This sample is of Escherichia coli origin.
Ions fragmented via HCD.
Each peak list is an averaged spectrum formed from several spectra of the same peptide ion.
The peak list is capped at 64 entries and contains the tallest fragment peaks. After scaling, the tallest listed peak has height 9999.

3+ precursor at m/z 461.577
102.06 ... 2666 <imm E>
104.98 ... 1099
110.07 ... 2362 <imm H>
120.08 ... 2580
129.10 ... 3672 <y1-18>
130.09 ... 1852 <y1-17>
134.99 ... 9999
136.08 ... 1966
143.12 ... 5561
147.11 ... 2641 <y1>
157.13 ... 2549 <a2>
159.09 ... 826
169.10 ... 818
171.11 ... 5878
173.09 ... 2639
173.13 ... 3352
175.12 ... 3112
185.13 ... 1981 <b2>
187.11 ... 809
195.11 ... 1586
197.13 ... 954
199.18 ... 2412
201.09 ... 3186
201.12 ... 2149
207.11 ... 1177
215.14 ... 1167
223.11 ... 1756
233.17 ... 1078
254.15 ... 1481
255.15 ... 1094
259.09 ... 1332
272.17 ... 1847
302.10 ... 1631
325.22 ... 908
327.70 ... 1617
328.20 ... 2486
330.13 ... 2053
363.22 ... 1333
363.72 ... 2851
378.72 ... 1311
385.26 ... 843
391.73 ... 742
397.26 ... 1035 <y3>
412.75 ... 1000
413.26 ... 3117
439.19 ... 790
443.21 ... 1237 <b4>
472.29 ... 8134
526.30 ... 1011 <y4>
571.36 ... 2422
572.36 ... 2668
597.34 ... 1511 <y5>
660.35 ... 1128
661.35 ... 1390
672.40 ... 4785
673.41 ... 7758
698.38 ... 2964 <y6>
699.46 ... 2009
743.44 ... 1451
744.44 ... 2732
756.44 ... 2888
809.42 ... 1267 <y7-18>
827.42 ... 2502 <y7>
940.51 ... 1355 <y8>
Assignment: IAEEIETAEHIK - very high
Modifications: none
Explained intensity: 21%
Order not shown by the fragments: I1-A2, H10-I11